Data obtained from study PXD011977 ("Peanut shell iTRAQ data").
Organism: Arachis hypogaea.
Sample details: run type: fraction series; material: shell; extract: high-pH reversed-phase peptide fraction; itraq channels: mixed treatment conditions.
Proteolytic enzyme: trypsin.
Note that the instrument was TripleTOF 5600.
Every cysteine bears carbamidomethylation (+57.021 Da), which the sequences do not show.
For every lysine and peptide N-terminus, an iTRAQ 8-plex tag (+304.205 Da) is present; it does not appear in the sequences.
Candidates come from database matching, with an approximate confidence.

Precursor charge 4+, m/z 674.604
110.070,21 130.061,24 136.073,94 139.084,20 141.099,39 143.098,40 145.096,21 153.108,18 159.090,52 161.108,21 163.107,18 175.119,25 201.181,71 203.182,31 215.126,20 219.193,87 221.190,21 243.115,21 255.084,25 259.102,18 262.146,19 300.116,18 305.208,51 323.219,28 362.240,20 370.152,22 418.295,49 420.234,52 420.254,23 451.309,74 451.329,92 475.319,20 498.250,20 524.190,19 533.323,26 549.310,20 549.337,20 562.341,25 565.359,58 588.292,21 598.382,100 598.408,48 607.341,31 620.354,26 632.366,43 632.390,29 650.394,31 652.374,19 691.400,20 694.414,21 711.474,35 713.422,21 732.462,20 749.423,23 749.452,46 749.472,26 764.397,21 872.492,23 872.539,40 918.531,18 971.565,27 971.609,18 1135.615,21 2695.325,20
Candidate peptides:
1) LMTVPSDSSSSGSSGNWLFK - strong
Elemental formula: C104[13C]14H187N29[15N]2O38S; Theoretical neutral mass: 2694.3784 Da; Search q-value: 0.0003; Protein match: 26S proteasome non-ATPase regulatory subunit 2 homolog (Ahy_A03g015199, A0A445E060); Observed mass: 2694.387 Da; Stretches of unproven order: P5-S8, S9-W17, F19-K20
Fragment matches: y2 = 598.382 | immonium W = 159.090 | b1 = 418.295 | b4 = 749.452 | b3-H2O = 632.366 | y3 = 711.474 | b3 = 650.394 | b8 = 1135.615 | b2 = 549.337